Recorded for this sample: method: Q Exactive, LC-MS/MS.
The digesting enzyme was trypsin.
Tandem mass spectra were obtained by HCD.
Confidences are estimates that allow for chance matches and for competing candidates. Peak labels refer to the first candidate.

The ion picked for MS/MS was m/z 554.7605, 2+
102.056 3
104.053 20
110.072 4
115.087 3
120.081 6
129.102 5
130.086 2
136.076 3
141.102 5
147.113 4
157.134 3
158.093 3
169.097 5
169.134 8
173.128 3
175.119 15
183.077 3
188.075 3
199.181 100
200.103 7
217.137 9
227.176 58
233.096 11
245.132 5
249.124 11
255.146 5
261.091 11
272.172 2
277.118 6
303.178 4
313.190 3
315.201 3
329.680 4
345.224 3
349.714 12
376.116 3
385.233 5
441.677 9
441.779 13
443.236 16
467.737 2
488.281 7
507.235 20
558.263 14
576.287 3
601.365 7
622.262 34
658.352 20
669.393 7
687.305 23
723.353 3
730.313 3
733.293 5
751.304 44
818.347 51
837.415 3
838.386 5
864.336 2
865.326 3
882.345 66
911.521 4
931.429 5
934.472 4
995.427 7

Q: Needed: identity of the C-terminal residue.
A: Arginine, R.

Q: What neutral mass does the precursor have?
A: The m/z less the proton mass (1.00728), all multiplied by 2, is 1107.506 Da.

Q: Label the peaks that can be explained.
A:
m/z 102.056: E immonium
m/z 104.053: M immonium
m/z 158.093: y1-NH3
m/z 175.119: y1
m/z 199.181: a2
m/z 217.137: internal LM-CO
m/z 227.176: b2
m/z 233.096: internal ME-CO
m/z 245.132: internal LM
m/z 261.091: internal ME
m/z 303.178: y2
m/z 376.116: internal MED
m/z 441.677: y7(2+)
m/z 443.236: y4-CH4SO
m/z 507.235: y4
m/z 558.263: y5-CH4SO
m/z 622.262: y5
m/z 687.305: y6-CH4SO
m/z 733.293: y6-H2O
m/z 751.304: y6
m/z 818.347: y7-CH4SO
m/z 864.336: y7-H2O
m/z 865.326: y7-NH3
m/z 882.345: y7
m/z 931.429: y8-CH4SO
m/z 995.427: y8

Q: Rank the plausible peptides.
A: LLMEDGM[+15.9949]QR, 0.99

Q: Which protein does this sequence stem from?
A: Mitochondrial glutamate carrier 2 (SLC25A18, Q9H1K4), residues 92 to 100.

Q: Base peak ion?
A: At m/z 199.181: a2, corresponding to the first 2 residues (LL), charge 1+, minus CO.